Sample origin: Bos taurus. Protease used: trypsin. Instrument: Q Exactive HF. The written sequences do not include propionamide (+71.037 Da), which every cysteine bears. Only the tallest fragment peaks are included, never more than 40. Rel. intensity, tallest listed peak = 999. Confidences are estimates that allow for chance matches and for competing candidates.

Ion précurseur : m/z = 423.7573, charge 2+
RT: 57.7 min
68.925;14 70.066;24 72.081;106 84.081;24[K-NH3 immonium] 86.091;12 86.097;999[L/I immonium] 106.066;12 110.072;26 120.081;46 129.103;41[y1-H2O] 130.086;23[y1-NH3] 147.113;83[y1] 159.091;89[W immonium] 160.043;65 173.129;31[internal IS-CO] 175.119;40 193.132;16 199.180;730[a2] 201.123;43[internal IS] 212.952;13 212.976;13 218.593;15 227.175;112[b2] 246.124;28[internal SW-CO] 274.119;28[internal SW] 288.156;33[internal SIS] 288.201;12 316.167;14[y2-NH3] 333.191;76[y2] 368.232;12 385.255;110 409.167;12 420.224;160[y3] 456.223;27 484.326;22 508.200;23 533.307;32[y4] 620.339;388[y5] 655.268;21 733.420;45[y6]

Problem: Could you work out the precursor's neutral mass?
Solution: Multiplying (m/z − 1.00728) by 2 gives a neutral mass of 845.500 Da.

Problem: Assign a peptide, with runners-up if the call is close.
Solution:
  LISISWK (99%)

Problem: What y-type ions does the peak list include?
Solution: y1, y2, y3, y4, y5 and y6.

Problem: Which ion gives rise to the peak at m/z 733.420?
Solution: The peak at m/z 733.420 is y6: the last 6 residues (ISISWK), charge 1+.